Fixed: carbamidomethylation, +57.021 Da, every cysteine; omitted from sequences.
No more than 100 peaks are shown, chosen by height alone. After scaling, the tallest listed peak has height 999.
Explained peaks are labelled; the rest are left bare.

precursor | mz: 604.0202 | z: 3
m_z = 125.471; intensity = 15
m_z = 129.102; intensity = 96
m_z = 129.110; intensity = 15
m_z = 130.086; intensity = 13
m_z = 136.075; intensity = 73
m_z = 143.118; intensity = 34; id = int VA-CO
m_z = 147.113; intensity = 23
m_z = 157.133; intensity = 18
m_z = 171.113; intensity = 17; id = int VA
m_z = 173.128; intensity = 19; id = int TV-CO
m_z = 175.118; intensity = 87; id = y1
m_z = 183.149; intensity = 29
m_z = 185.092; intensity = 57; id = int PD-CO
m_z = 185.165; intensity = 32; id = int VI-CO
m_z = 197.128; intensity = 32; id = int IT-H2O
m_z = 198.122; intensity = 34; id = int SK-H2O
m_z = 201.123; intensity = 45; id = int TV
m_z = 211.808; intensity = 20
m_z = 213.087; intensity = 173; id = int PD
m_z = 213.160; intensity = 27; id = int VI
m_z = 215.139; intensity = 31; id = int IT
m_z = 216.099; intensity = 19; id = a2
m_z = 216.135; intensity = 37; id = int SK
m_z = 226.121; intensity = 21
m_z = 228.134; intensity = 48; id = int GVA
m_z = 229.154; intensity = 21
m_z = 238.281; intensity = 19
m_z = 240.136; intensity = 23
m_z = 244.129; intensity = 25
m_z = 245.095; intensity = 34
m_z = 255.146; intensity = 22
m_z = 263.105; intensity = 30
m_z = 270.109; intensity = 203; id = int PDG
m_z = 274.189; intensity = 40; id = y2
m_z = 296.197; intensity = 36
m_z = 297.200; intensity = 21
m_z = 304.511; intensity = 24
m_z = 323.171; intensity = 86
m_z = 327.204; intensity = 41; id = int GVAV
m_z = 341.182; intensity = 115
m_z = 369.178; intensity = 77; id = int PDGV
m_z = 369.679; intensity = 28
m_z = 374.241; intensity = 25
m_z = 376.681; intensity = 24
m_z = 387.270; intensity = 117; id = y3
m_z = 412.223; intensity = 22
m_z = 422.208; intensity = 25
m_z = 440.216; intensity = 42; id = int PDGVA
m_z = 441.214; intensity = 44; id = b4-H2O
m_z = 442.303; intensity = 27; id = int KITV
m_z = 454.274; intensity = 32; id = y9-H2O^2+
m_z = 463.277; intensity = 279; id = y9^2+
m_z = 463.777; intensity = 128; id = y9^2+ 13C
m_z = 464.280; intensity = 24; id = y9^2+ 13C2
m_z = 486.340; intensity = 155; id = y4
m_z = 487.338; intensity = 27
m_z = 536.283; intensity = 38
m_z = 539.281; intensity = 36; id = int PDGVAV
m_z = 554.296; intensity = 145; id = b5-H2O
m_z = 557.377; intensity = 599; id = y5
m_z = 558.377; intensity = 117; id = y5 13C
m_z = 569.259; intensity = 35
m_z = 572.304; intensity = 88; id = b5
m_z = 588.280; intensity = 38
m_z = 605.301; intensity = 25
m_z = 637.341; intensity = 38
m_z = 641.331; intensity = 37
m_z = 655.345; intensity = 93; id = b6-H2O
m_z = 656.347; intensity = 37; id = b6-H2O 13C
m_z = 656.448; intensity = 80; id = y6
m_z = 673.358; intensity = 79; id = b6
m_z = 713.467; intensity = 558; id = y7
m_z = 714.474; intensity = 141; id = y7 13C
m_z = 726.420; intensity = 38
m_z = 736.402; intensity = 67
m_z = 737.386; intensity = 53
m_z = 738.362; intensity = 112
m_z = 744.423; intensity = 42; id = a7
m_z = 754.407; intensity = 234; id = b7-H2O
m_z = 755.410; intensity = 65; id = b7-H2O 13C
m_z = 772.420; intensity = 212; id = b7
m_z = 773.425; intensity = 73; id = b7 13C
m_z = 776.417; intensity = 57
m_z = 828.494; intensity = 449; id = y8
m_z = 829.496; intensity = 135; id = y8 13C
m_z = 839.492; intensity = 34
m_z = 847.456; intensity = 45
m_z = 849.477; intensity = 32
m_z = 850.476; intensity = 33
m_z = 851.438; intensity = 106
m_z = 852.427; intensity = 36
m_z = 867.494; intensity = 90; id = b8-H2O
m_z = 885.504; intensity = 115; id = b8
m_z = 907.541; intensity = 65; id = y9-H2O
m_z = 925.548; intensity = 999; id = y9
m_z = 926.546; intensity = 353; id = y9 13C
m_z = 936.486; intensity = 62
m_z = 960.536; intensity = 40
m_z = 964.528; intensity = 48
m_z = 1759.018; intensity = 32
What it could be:
#1 ENSKITVIPDGVAVIVR - 99%
Modified residues: none | Formula: C80H140N22O25 | Error: +1.5 ppm | Share of listed intensity explained: 78% | Cleavages seen: 12 of 16 | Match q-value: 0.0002 | Taxon: Anaerostipes caccae | Precursor neutral mass: 1809.039 Da

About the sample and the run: Species in the dataset: Anaerostipes caccae and Pseudoramibacter alactolyticus. Experimental condition: material: cells; time: mid-exponential phase. enzyme=trypsin. Instrument and fragmentation method: Q Exactive, HCD.